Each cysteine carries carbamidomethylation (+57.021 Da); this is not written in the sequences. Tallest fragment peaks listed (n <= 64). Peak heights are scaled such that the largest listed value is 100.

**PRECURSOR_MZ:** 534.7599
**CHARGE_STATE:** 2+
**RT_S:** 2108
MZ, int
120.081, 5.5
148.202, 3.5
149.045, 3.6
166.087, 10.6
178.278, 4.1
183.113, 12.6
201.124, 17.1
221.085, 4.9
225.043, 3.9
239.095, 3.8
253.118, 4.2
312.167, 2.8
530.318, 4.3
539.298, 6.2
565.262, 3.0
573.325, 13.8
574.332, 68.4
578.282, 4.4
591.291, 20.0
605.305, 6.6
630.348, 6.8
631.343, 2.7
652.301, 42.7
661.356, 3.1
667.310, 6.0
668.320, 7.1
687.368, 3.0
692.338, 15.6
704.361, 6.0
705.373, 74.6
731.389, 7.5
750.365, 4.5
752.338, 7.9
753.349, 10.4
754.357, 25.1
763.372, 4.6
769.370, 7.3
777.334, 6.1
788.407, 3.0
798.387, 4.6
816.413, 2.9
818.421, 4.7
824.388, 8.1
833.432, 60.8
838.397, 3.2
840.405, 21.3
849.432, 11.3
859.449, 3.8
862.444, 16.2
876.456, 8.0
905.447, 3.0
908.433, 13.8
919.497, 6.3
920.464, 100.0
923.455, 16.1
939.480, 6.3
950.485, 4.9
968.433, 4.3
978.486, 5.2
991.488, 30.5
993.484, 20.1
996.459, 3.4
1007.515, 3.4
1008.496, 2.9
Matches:
#1 EVATRMQSF (prob. 99%)
Modified residues: none
Chemical formula: C45H73N13O15S
Monoisotopic mass: 1067.5070 Da
Precursor error: -1.6 ppm
Cleavages seen: 8 of 8
Source protein: D-3-phosphoglycerate dehydrogenase (PHGDH, O43175)
Residues: 159-167
Measured neutral mass: 1067.505 Da
Identified fragments:
120.081,F immonium
166.087,y1
201.124,a2
253.118,y2
539.298,b5-H2O
573.325,c5-H
574.332,c5
652.301,z5
668.320,y5
704.361,c6-H
705.373,c6
752.338,y6-NH3
753.349,z6
754.357,z6+H
769.370,y6
824.388,z7
833.432,c7
840.405,y7
920.464,c8
923.455,z8
939.480,y8

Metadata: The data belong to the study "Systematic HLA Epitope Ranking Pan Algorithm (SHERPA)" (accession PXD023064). organism=Homo sapiens. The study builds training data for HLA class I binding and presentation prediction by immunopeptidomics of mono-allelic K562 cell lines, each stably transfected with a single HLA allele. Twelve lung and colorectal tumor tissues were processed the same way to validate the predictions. Take into account that no protease digestion was applied to these peptides. Precursors were fragmented using EThcD; instrument: Orbitrap Fusion Lumos.